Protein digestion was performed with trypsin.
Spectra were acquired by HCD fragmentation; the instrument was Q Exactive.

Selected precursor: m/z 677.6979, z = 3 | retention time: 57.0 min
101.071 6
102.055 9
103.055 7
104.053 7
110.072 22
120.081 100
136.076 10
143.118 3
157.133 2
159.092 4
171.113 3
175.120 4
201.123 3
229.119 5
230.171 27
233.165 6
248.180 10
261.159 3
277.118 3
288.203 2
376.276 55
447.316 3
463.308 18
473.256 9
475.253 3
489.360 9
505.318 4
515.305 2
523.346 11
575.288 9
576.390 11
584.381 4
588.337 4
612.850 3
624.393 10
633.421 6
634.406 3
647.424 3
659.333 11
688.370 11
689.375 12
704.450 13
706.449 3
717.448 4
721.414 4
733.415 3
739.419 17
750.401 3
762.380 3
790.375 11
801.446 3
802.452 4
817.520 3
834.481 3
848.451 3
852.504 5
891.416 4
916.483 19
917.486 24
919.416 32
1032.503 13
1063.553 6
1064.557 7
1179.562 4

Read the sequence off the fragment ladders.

In neutral form, the 3+ precursor at m/z 677.6979 has a mass of 2030.072 Da.

In the y series, reading runs from the C-terminus and begins at water plus a proton (19.018):
y1 376.276: +357.258 = K(+229.16)
y2 523.346: +147.070 = F
y3 624.393: +101.047 = T
y4 739.419: +115.026 = D
y5 852.504: +113.085 = L/I
Step from the final y ion to the whole peptide (MH+): 1178.58 = residues left unassigned

Series: b; read from: N-terminus; start: a proton (1.007):
b2 473.256: +472.249 = tentatively D + Q, or E + N, or G + W, after taking off the terminal +229.16, order unknown
b3 659.333: +186.077 = W
b4 790.375: +131.042 = M
b5 919.416: +129.041 = E
b6 1032.503: +113.087 = L/I
b7 1179.562: +147.059 = F

Result: [gap 472.249]WMELFLDTFK[+229.1629], incomplete where a mass is shown. Each L may be isoleucine.

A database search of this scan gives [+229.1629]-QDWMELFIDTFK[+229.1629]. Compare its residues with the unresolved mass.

The gap of 472.249 is [+229.1629]-QD, calculated 472.248.
Total: 2030.059 Da calculated, 2030.072 Da from the precursor.

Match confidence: 90%
Matched peaks:
| m/z | ion |
|---|---|
| 376.276 | y1 +K[+229.1629] |
| 523.346 | y2 +F |
| 624.393 | y3 +T |
| 739.419 | y4 +D |
| 852.504 | y5 +I |
| 473.256 | b2 +[+229.1629]-QD |
| 659.333 | b3 +W |
| 790.375 | b4 +M |
| 919.416 | b5 +E |
| 1032.503 | b6 +L |
| 1179.562 | b7 +F |
| 721.414 | y4-H2O |
| 762.380 | a4 |
| 201.123 | internal ID-CO |
| 229.119 | internal ID |
| 233.165 | internal LF-CO |
| 261.159 | internal LF |
| 101.071 | imm. Q |
| 102.055 | imm. E |
| 104.053 | imm. M |
| 120.081 | imm. F |
| 159.092 | imm. W |
| 230.171 | tag ion |
Likely co-fragmented peptide: [+229.1629]-ESEIIDFFLGASLK[+229.1629], 3+, precursor 676.39. Ions: y2 489.360, b3 575.288, y3 576.390, b4 688.370, y5 704.450, b6 916.483, b7 1063.553